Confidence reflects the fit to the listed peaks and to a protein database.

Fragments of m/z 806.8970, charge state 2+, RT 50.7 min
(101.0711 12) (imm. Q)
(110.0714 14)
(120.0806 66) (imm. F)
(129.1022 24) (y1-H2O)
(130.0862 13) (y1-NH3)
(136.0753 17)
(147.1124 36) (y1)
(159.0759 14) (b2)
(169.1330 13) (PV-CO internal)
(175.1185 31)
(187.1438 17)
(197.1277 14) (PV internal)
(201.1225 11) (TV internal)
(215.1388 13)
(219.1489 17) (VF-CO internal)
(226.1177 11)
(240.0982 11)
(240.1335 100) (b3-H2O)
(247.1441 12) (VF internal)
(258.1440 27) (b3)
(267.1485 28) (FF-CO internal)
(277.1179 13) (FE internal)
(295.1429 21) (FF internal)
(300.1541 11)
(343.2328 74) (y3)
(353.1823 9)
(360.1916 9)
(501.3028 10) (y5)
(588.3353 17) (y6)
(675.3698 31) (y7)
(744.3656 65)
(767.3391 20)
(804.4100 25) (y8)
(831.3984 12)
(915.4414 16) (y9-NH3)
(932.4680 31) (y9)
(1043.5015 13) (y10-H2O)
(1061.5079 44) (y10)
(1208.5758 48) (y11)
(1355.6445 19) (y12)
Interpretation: GTVFFEQESSGTPVK
Estimated probability: 99%
Modified residues: none
Elemental formula: C72H109N17O25
Bonds covered: 11 of 14
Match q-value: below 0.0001
Neutral mass: 1611.779 Da
Order not shown by the fragments: G1-T2, G11-T12, P13-V14

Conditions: The sample analysed here came from Drosophila melanogaster. Digestion: trypsin. Mass spectrometer Q Exactive, fragmentation HCD.